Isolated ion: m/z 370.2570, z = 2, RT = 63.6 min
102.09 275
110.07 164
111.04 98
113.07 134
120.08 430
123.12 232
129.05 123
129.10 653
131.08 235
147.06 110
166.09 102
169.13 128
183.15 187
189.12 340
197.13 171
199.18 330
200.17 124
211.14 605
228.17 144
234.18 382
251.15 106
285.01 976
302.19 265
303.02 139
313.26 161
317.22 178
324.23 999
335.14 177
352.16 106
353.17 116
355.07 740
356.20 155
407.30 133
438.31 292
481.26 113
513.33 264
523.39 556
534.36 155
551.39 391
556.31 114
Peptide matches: {"LIPVIGK": 0.80}
Measured neutral mass: 738.499 Da
What each peak is: 324.23: b3+, 129.10: y1-H2O+, 199.18: a2+, 513.33: y5+, 317.22: y3+

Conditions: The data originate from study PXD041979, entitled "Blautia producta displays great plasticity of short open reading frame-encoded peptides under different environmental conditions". The sample is from Blautia producta ATCC 27340 = DSM 2950. Recorded for this sample: strain: DSM 2950; genome: CP039126; material: cells; time: exponential phase; medium: YCFA; extract: low-molecular-weight fraction, basic depletion (ACN/TEAB). Peptides were produced with trypsin as the protease. Fragmentation technique: HCD.